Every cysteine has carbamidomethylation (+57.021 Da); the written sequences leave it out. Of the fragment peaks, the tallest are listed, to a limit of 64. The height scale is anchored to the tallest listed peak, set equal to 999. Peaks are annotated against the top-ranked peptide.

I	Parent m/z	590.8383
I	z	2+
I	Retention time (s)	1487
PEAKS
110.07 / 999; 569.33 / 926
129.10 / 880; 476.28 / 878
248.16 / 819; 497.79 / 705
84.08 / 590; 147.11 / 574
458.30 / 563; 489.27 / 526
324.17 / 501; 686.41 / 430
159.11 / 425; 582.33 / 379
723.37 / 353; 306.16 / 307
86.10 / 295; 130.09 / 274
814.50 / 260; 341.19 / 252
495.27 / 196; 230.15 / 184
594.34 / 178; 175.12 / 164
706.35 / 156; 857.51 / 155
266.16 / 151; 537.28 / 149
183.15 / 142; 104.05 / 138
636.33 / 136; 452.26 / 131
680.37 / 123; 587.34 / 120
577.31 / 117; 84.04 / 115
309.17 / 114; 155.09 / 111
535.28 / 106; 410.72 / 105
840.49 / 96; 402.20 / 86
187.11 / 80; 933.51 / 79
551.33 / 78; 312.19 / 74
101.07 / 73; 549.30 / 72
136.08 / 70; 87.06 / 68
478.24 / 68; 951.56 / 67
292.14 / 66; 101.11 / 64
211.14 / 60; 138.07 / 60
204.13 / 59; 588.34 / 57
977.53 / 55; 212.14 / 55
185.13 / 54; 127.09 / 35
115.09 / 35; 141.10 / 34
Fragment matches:
- 84.04: imm. E-H2O
- 84.08: imm. K-NH3
- 86.10: imm. L/I
- 101.11: imm. K
- 110.07: imm. H
- 129.10: y1-H2O
- 130.09: y1-NH3
- 147.11: y1
- 183.15: PI-CO internal
- 211.14: PI internal
- 230.15: y2-H2O
- 248.16: y2
- 266.16: HK internal
- 312.19: PIT internal
- 402.20: b7-NH3 2+
- 410.72: b7 2+
- 458.30: y4
- 476.28: y8 2+
- 478.24: b4-NH3
- 495.27: b4
- 569.33: y5-H2O
- 577.31: b5-NH3
- 582.33: p-NH3 2+
- 587.34: y5
- 594.34: b5
- 686.41: y6
- 706.35: b6-NH3
- 723.37: b6
- 814.50: y7
- 933.51: b8
- 951.56: y8
ID: [Carbamyl]-SVHKVEPITK [90%]; alternatively SVHK[Carbamyl]VEPITK [10%]
Positional isomers that this scan does not fully resolve.
Mods: carbamylation on the N-terminus | Mass error: +0.7 ppm | Bond coverage: 8 of 9 | Observed mass: 1179.662 Da | Stretches of unproven order: S1-V2

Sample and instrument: Sample origin: Homo sapiens. The sample: strain: LoVo. Protein cleavage by trypsin. Ions fragmented via HCD.